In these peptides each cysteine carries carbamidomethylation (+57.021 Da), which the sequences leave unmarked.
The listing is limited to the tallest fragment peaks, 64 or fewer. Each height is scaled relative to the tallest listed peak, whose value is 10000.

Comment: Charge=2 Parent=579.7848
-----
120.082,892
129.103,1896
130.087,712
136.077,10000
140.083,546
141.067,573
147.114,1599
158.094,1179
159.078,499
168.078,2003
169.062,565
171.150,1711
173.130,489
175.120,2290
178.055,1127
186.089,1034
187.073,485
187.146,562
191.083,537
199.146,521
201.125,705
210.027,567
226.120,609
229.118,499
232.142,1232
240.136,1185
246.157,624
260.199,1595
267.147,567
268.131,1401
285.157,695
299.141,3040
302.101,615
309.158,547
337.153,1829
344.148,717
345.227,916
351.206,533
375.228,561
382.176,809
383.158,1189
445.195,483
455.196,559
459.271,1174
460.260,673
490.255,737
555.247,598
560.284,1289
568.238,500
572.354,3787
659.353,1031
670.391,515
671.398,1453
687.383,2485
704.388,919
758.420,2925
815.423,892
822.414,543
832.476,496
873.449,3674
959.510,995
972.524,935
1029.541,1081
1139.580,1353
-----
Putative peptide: EVDPSWGRGR (70%)
Fragment ions: 175.120 is y1+, 232.142 is y2+, 158.094 is y1-NH3+, 1029.541 is y9+, 815.423 is y7+, 344.148 is b3+, 201.125 is a2+, 229.118 is b2+

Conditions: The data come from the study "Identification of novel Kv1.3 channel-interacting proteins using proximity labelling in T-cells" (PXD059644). The sample material stems from Homo sapiens. Conditions of this sample: strain: Jurkat clone E6-1; material: cells; medium: RPMI-1640 with 10% FBS. The digesting enzyme was trypsin. The mass spectrometer was Q Exactive. Fragments with a clear isotope pattern were recalculated as singly charged ions.